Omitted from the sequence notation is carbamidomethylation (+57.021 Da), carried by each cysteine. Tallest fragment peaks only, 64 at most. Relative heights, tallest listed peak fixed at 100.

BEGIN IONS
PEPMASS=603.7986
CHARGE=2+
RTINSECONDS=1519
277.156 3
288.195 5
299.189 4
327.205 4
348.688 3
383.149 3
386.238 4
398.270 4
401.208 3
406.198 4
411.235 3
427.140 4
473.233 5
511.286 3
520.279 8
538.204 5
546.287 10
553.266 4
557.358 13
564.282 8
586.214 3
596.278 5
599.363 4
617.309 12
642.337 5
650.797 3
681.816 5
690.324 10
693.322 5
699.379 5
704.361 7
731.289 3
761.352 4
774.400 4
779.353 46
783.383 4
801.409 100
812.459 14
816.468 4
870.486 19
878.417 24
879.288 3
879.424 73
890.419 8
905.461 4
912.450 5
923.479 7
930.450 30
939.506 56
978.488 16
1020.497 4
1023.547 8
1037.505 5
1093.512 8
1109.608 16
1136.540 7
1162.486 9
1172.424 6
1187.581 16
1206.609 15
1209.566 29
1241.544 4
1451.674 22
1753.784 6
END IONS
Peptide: LYEPSVDDIR
Probability correct: 65%
Precursor neutral mass: 1205.583 Da
Ion assignments: b2 277.156, y7^2+ 401.208, b3 406.198, y6 704.361, y7 801.409, y8-H2O 912.450, y8 930.450, y9 1093.512

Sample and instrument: Species sampled: Periconia digitata. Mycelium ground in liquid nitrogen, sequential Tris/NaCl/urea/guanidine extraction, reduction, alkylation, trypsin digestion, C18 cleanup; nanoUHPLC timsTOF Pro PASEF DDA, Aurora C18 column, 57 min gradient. Experimental condition: strain: Y3 (CNCM I-4278); material: mycelium. Digest: trypsin. Spectra from timsTOF Pro.